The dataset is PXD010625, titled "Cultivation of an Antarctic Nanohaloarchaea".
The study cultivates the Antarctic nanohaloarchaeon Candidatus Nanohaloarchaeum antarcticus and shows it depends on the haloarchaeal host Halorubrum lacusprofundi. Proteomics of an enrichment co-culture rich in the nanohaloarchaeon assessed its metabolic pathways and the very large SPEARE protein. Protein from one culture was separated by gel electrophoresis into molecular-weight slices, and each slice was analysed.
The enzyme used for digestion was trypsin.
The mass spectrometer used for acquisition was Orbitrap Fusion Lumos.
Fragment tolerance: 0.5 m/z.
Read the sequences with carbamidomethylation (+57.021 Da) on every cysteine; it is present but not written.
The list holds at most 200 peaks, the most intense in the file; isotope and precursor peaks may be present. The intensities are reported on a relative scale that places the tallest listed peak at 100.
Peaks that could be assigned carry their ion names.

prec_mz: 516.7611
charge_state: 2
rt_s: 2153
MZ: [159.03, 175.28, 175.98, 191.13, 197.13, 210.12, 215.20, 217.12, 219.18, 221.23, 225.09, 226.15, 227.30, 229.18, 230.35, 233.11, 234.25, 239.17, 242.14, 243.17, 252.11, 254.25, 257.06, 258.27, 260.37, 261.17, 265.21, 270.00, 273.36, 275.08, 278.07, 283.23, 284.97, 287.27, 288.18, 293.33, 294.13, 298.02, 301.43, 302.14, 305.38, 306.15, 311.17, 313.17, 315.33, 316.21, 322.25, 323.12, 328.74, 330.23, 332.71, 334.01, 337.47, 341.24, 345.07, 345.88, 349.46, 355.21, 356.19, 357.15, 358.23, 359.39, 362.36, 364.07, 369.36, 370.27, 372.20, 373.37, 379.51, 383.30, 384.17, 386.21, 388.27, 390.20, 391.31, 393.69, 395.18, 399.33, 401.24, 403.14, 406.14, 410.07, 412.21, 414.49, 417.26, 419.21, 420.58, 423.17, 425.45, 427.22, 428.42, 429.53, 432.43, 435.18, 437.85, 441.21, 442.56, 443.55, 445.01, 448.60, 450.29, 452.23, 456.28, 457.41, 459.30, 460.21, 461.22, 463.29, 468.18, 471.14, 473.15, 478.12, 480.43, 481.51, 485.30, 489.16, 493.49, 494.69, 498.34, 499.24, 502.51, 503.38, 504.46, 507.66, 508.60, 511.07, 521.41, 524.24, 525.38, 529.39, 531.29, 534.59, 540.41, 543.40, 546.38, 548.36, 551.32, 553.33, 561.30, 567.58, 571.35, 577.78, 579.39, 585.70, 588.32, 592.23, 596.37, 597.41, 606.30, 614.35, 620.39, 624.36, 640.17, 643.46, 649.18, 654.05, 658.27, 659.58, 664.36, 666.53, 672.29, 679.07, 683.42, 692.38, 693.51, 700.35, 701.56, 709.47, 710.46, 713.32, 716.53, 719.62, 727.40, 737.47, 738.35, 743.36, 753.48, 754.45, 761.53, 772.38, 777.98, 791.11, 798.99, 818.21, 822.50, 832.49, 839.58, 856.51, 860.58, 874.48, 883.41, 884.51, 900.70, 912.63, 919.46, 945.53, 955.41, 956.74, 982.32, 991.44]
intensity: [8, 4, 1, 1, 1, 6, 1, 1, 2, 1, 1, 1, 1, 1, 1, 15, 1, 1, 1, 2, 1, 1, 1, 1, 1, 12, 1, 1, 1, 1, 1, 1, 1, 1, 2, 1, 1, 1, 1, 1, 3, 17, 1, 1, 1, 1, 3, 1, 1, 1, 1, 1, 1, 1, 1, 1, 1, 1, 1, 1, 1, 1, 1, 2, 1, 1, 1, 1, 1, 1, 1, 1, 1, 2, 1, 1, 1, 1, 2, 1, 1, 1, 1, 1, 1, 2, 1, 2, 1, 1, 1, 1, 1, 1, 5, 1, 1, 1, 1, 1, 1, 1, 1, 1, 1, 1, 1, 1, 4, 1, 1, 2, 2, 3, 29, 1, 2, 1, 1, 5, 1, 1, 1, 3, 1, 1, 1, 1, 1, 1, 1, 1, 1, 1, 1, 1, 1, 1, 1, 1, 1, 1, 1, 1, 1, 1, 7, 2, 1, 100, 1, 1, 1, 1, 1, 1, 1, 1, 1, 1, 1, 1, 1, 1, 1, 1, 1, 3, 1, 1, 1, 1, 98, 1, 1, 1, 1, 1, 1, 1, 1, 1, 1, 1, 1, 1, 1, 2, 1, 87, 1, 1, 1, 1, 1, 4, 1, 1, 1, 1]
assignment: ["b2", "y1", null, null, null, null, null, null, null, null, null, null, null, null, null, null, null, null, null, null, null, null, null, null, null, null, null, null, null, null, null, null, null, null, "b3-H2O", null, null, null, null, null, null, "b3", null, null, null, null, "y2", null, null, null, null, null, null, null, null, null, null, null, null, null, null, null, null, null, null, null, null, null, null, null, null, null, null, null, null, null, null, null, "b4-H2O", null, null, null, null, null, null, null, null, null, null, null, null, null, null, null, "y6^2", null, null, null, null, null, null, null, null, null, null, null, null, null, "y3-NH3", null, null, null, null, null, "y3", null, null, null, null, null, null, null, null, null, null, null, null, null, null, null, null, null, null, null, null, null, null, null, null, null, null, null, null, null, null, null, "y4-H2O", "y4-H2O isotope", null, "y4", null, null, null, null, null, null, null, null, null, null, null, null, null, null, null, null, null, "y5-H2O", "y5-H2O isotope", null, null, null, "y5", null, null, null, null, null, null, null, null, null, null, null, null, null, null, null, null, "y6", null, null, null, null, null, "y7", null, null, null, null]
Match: SAFLEYFR
How sure: 99%
Could also be: nothing close
Calculated monoisotopic mass: 1031.5076 Da | Cleavages seen: 7 of 7